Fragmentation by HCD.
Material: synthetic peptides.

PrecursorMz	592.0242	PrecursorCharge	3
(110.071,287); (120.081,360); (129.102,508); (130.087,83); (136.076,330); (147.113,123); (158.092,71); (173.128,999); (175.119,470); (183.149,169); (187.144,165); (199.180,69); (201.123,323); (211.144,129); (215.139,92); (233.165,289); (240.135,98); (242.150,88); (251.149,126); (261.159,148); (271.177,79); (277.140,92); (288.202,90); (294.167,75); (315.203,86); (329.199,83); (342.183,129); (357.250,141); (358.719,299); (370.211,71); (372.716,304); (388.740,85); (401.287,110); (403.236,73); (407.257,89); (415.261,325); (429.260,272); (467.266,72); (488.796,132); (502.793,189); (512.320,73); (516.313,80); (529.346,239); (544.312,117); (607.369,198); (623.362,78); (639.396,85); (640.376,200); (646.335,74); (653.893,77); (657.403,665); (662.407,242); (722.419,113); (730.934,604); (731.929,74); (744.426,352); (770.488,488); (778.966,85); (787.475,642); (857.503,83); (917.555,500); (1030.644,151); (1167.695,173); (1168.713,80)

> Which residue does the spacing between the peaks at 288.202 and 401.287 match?
The residue matching the gap of 113.085 is leucine or isoleucine (L/I), residue mass 113.084.

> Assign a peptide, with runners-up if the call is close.
SLLHRHLFIQQLLR
Probability correct: 0.99
Runners-up: n/a

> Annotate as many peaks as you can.
m/z 175.119: y(1)+
m/z 288.202: y(2)+
m/z 401.287: y(3)+
m/z 529.346: y(4)+
m/z 657.403: y(5)+
m/z 770.488: y(6)+
m/z 917.555: y(7)+
m/z 1030.644: y(8)+
m/z 1167.695: y(9)+
m/z 662.407: y(10)++
m/z 730.934: y(11)++
m/z 787.475: y(12)++
m/z 201.123: b(2)+
m/z 607.369: b(5)+
m/z 744.426: b(6)+
m/z 372.716: b(6)++
m/z 857.503: b(7)+
m/z 429.260: b(7)++
m/z 502.793: b(8)++
m/z 623.362: b(10)++
m/z 158.092: y(1)-NH3+
m/z 271.177: y(2)-NH3+
m/z 512.320: y(4)-NH3+
m/z 640.376: y(5)-NH3+
m/z 653.893: y(10)-NH3++
m/z 722.419: y(11)-NH3++
m/z 778.966: y(12)-NH3++
m/z 173.128: a(2)+
m/z 233.165: internal-LF-CO
m/z 242.150: internal-IQ
m/z 251.149: internal-LH
m/z 261.159: internal-LF
m/z 294.167: internal-HR
m/z 370.211: internal-IQQ
m/z 544.312: internal-LHRH
m/z 110.071: imm. H
m/z 120.081: imm. F

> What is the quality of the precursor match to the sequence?
m/z (calc) = 592.0248; error = -1.0 ppm.

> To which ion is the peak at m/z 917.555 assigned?
m/z 917.555 corresponds to y(7)+, i.e. the last 7 residues (FIQQLLR), charge 1+.